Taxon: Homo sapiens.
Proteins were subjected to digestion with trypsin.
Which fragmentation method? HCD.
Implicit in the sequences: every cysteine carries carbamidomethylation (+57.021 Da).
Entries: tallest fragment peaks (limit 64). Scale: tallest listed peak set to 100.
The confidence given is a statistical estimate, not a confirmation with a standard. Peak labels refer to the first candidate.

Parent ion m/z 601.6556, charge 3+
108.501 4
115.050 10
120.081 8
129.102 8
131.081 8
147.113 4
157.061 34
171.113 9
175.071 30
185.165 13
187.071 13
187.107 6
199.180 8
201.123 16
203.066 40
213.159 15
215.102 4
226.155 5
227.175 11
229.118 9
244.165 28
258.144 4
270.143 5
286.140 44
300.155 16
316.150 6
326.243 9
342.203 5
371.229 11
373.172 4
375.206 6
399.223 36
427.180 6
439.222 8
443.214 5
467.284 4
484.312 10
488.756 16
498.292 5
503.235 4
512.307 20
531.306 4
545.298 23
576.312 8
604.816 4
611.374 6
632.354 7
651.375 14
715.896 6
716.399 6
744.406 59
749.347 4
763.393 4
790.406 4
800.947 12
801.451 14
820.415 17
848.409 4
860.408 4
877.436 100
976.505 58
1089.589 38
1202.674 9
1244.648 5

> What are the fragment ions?
147.113 [y1 +K] | 244.165 [y2 +P] | 375.206 [y3 +M] | 531.306 [y4 +R] | 632.354 [y5 +T] | 763.393 [y6 +M] | 820.415 [y7 +G] | 877.436 [y8 +G] | 439.222 [y8^2] | 976.505 [y9 +V] | 488.756 [y9^2] | 1089.589 [y10 +L] | 545.298 [y10^2] | 1202.674 [y11 +I] | 651.375 [y12^2 +V] | 715.896 [y13^2 +E] | 744.406 [y14^2 +G] | 800.947 [y15^2 +I] | 203.066 [b2 +SD] | 316.150 [b3 +I] | 373.172 [b4 +G] | 129.102 [y1-H2O] | 226.155 [y2-H2O] | 860.408 [y8-NH3] | 175.071 [a2] | 115.050 [internal GG] | 171.113 [internal IG] | 185.165 [internal VI-CO] | 187.071 [internal GE] | 199.180 [internal IL-CO] | 201.123 [internal DI-CO] | 213.159 [internal VI] | 227.175 [internal IL] | 229.118 [internal DI] | 286.140 [internal DIG] | 300.155 [internal IGE] | 326.243 [internal VIL] | 342.203 [internal EVI] | 399.223 [internal IGEV] | 716.399 [y13^2 M+1] | 801.451 [y15^2 M+1]

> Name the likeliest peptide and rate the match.
SDIGEVILVGGMTRMPK
Confidence in the match: 99%
Competing matches: nothing close

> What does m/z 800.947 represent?
At m/z 800.947: y15^2, corresponding to the last 15 residues (IGEVILVGGMTRMPK), charge 2+.

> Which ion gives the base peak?
The ion observed at m/z 877.436 is y8. It represents the last 8 residues (GGMTRMPK), charge 1+.